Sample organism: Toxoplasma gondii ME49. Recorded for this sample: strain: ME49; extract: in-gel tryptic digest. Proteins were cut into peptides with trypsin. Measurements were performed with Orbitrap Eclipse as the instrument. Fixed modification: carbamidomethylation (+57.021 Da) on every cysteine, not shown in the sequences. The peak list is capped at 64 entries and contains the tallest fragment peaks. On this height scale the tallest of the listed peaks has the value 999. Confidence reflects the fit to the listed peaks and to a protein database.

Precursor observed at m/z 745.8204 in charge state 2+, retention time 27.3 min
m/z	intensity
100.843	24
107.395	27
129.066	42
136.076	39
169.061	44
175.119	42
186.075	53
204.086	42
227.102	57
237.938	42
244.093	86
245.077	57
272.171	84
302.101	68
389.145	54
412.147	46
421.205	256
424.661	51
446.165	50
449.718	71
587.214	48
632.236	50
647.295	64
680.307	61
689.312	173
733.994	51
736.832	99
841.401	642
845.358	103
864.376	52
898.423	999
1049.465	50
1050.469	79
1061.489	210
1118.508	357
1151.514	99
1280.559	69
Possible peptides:
  GADEGYGPPCGSAPR	secure, 99%
Modifications: only the fixed ones
Formula: C61H91N19O23S
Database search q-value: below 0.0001
Protein's organism: Toxoplasma gondii
Neutral mass: 1489.626 Da
Peak labels: b2 = 129.066; imm(Y) = 136.076; y1 = 175.119; b3 = 244.093; int DE = 245.077; y2 = 272.171; int DEG = 302.101; b5-H2O = 412.147; y8²⁺ = 421.205; y9²⁺ = 449.718; b7-H2O = 632.236; y6 = 647.295; y8 = 841.401; y9 = 898.423; y10 = 1061.489; y11 = 1118.508